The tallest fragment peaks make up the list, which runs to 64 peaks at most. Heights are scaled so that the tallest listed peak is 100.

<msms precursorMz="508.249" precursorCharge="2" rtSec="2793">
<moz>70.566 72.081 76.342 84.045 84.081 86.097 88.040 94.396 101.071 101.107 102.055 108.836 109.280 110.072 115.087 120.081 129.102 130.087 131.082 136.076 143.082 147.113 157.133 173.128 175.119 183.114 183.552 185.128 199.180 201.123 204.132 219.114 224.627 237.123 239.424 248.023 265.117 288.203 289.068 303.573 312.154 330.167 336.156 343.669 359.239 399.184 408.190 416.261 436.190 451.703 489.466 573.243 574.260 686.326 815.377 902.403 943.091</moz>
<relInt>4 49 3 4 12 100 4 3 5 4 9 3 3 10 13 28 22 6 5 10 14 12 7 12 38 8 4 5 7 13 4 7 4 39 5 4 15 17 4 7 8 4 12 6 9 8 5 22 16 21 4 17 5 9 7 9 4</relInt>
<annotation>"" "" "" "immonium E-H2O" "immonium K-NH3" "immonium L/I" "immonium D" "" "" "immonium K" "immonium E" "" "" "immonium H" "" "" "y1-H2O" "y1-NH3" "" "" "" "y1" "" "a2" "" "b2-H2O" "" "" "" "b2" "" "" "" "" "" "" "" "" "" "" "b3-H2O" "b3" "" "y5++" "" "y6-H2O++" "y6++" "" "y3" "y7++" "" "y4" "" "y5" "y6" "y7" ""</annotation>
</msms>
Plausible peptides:
  LSELHC(pam)DK (prob. 99%)
PTMs: propionamide on C6; Molecular formula: C42H70N12O15S; Calculated monoisotopic mass: 1014.4804 Da; Bond coverage: 6 of 7; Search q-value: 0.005; Observed mass: 1014.483 Da; Stretches of unproven order: C6-D7

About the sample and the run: The sample was prepared from Bos taurus. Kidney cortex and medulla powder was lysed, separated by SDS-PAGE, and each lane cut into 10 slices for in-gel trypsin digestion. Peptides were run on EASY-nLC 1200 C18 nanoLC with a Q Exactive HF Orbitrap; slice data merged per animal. The sample was digested using trypsin. The instrument used was Q Exactive HF.